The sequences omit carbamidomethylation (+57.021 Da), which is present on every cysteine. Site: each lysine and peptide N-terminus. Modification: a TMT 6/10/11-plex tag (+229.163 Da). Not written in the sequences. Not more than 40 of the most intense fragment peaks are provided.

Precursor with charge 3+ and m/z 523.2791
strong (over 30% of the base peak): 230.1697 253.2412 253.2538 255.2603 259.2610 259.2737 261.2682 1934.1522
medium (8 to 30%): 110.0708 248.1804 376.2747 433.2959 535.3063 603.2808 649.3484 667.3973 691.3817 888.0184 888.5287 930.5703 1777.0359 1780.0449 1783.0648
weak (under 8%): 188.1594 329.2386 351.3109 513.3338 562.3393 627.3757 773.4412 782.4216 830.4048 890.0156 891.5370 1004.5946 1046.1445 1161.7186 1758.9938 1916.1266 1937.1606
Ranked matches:
* ASFNHDGSFK (0.90)
Molecular formula: C65[13C]8H108N16[15N]2O20; Precursor error: -2.7 ppm; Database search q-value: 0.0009; Organism: Mytilus galloprovincialis; Neutral mass: 1566.815 Da
Matched peaks: 110.0708 (imm H) | 230.1697 (intact tag) | 376.2747 (y1+) | 535.3063 (b3+) | 649.3484 (b4+) | 667.3973 (y4+) | 782.4216 (y5+)

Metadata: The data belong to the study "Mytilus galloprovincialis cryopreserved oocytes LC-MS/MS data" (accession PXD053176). Organism(s): Mytilus galloprovincialis. Digest: trypsin. Note that the instrument was LTQ Orbitrap Elite.